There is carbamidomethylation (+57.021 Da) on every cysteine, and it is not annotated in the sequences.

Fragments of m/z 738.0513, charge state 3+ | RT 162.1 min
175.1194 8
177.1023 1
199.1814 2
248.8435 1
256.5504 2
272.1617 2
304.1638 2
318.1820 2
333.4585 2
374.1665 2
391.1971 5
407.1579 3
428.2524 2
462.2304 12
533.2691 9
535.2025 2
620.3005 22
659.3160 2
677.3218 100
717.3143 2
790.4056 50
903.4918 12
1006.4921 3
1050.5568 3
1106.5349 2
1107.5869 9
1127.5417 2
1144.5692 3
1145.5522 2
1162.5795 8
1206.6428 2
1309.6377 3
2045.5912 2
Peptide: GSFDQTVSLAVGFILGSAASER [99%]
Mods: none
Formula: C97H154N26O33
Calculated monoisotopic mass: 2211.1172 Da
Precursor error: +6.7 ppm
Intensity explained: 94%
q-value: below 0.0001
Species: Mus musculus
Neutral mass: 2211.132 Da
Order taken from the database: G1-D4, Q5-A10
Peak labels:
677.32,y7
790.41,y8
620.30,y6
903.49,y9
462.23,y4
1107.59,y11
533.27,y5
1162.58,b12
175.12,y1
391.20,y3
1050.56,y10
1006.49,b10
1144.57,b12-H2O
1309.64,b13
407.16,b4
1206.64,y12
717.31,b7-H2O
659.32,y7-H2O
1145.55,b12-NH3
272.16,internal SLA
374.17,y3-NH3
318.18,internal GFI
304.16,y2

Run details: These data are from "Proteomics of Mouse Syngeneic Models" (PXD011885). organism=Mus musculus. Sample conditions: strain: F9; tumor type: teratocarcinoma; extract: membrane-enriched fraction. The digest was prepared with trypsin. The instrument was Q Exactive, and the fragmentation method was HCD.